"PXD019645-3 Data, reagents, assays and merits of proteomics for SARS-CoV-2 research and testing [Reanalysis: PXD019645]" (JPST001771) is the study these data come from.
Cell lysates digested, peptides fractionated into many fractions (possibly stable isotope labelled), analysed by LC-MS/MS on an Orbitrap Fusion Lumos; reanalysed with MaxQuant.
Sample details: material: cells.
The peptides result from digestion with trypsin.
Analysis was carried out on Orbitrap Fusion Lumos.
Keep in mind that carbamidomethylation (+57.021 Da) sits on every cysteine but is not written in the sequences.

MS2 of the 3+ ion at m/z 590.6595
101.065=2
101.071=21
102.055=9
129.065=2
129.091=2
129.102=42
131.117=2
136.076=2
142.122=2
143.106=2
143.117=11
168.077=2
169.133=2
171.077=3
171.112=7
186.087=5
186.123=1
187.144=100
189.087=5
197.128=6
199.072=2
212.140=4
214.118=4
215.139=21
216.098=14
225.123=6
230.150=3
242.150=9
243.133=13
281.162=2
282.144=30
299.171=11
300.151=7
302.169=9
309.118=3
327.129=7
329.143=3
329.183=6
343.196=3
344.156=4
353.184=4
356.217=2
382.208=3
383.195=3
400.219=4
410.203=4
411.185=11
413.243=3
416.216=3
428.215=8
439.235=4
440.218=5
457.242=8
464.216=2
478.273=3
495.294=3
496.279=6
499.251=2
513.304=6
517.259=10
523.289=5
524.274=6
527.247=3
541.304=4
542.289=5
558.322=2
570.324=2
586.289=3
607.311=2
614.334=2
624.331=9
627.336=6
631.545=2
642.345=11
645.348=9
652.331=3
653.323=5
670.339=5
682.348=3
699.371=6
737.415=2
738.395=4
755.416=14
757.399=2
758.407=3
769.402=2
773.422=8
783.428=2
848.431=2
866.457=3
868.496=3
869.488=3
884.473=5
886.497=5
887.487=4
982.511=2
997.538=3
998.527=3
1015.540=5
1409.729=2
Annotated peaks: none
Call: none found
Measured neutral mass: 1768.957 Da